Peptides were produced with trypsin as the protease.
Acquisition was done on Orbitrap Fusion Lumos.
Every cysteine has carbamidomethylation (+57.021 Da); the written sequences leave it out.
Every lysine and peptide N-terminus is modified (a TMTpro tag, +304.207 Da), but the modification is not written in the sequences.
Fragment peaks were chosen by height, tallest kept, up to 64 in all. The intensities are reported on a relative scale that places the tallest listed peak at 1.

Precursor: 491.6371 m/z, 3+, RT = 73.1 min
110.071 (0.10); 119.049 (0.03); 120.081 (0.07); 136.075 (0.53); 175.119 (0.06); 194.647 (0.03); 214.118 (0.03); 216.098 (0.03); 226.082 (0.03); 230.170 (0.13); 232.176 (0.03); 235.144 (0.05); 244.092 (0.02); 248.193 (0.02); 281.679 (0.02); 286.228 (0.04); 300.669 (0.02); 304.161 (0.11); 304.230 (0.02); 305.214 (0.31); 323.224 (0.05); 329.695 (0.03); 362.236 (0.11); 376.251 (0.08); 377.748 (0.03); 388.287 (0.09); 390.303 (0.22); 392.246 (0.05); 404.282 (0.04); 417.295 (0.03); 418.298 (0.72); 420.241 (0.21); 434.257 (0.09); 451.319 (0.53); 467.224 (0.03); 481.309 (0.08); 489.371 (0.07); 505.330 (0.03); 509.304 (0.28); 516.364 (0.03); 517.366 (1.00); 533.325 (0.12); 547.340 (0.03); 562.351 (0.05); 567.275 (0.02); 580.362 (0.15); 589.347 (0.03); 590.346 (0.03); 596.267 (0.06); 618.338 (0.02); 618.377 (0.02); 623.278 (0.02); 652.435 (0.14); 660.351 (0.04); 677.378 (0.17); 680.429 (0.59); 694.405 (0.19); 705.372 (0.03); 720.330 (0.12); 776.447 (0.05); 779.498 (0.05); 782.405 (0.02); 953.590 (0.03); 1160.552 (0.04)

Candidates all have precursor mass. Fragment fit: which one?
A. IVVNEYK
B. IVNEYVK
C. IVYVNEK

C fits best. The number of matched b and y ions is 3 for A, 3 for B and 7 for C.

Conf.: high
Peak identities:
* 136.08 = imm. Y
* 214.12 = internal VN
* 216.10 = internal NE-28
* 226.08 = internal NE-18
* 244.09 = internal NE
* 281.68 = y2-18(2+)
* 305.21 = intact tag
* 390.30 = a1
* 418.30 = b1
* 451.32 = y1
* 489.37 = a2
* 517.37 = b2
* 562.35 = y2-18
* 580.36 = y2
* 652.44 = a3
* 677.38 = y3-17
* 680.43 = b3
* 694.41 = y3
* 776.45 = y4-17
* 779.50 = b4